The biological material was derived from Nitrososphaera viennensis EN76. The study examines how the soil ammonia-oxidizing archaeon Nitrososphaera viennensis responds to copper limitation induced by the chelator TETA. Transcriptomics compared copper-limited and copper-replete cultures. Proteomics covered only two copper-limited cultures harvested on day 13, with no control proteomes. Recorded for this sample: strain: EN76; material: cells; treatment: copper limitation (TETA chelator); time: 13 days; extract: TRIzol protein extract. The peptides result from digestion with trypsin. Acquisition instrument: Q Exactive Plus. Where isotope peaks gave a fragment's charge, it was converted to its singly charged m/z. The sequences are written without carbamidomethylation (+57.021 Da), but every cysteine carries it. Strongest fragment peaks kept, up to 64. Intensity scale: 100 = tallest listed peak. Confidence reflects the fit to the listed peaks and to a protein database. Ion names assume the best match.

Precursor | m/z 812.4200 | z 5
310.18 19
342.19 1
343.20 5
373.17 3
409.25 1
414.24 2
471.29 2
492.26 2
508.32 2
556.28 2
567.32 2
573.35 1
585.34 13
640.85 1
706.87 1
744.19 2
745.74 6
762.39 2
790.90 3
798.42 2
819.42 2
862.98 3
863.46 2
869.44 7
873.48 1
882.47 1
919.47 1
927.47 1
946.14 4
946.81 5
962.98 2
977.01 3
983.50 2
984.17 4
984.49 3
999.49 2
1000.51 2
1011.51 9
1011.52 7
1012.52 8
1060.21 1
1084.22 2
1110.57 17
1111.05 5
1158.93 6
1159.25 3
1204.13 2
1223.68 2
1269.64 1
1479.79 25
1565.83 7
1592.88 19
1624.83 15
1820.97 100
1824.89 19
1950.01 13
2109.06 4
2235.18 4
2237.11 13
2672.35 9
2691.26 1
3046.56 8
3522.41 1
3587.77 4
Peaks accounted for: 310.18: y2; 342.19: PMI internal; 343.20: b4; 409.25: y3; 471.29: b5; 508.32: y4; 567.32: b6-H2O; 585.34: b6; 882.47: b9; 983.50: y26^3+; 1011.51: b10; 1110.57: b11; 1111.05: b21-NH3^2+; 1223.68: b12; 1479.79: y13; 1592.88: y14; 1820.97: y16; 1824.89: b17; 1950.01: y17; 2109.06: b20; 2672.35: y24; 3587.77: y32
Peptide: AALSKNPEAEVIYHEGDVGKEPMITVFGRNPAEVVYK 0.90
Mods: none; Molecular formula: C182H285N47O56S; Calculated monoisotopic mass: 4057.0619 Da; Share of listed intensity explained: 65%; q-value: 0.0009; Neutral mass: 4057.064 Da